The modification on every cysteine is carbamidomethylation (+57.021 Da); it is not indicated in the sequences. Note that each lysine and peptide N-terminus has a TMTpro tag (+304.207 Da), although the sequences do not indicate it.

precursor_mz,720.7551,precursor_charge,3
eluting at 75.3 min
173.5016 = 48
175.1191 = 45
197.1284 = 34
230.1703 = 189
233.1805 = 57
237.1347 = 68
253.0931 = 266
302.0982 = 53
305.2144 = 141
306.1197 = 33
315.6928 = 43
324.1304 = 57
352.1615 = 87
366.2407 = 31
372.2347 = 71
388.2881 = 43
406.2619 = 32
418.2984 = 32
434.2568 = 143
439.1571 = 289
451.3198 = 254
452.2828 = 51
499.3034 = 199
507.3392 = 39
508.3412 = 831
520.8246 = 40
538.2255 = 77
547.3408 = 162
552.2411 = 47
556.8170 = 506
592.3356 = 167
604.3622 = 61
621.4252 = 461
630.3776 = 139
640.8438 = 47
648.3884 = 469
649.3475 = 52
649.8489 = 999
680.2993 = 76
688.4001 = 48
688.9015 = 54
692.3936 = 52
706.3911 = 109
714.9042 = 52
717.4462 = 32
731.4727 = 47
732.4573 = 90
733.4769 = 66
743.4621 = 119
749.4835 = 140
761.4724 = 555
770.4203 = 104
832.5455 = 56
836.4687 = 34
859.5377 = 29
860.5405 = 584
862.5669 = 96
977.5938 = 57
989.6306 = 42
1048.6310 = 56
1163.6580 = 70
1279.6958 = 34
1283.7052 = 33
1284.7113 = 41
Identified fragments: 451.3198 = y1+ +K, 508.3412 = y2+ +G, 621.4252 = y3+ +I, 749.4835 = y4+ +Q, 862.5669 = y5+ +L, 977.5938 = y6+ +D, 1048.6310 = y7+ +A, 1163.6580 = y8+ +D, 434.2568 = b1+ +E, 547.3408 = b2+ +I, 648.3884 = b3+ +T, 761.4724 = b4+ +I, 860.5405 = b5+ +V, 499.3034 = b6++ +H, 556.8170 = b7++ +D, 592.3356 = b8++ +A, 649.8489 = b9++ +D, 706.3911 = b10++ +L, 770.4203 = b11++ +Q, 731.4727 = y4-H2O+, 732.4573 = y4-NH3+, 630.3776 = b3-H2O+, 743.4621 = b4-H2O+, 640.8438 = b9-H2O++, 406.2619 = a1+, 733.4769 = a4+, 832.5455 = a5+, 237.1347 = int(VH), 253.0931 = int(HD), 302.0982 = int(DAD), 324.1304 = int(HDA), 352.1615 = int(VHD), 439.1571 = int(HDAD), 305.2144 = intact tag
Match: EITIVHDADLQIGK
Probability: 99%
Next best: n/a
Modifications: only the fixed ones
Theoretical neutral mass: 2159.2447 Da
Mass error: -0.6 ppm
Share of listed intensity explained: 83%
Residues whose order the peaks leave open: none

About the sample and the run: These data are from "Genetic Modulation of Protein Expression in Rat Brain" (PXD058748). In terms of species, the sample is from Rattus norvegicus. Sample details: material: whole brain. Digest: trypsin. Acquisition: HCD on Orbitrap Fusion.